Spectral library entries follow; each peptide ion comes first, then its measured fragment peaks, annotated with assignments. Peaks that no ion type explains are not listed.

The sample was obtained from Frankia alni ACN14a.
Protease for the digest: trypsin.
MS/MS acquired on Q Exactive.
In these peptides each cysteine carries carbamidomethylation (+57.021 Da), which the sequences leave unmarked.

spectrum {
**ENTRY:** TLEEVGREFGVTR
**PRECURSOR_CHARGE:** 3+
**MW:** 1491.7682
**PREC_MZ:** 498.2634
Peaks
639.826: 100.0 y11^2+, 187.144: 80.5 a2, 575.304: 25.2 y10^2+, 510.783: 19.1 y9^2+, 215.139: 15.5 b2
630.819: 12.8 y11-18^2+, 696.368: 12.8 y12^2+, 175.119: 10.4 y1, 461.249: 8.8 y8^2+, 904.463: 5.1 y8-17
566.300: 4.5 y10-18^2+, 432.258: 3.7 y4, 259.092: 3.5 int. EE, 579.325: 3.1 y5, 708.365: 2.8 y6
259.139: 2.5 y2-17, 120.081: 2.2 imm(F), 158.093: 2.0 y1-17, 231.097: 2.0 int. EE-28, 243.134: 2.0 int. LE
201.123: 1.7 int. VT, 241.081: 1.7 int. EE-18, 276.166: 1.7 y2, 344.182: 1.1 b3
}
How sure: firm, 99%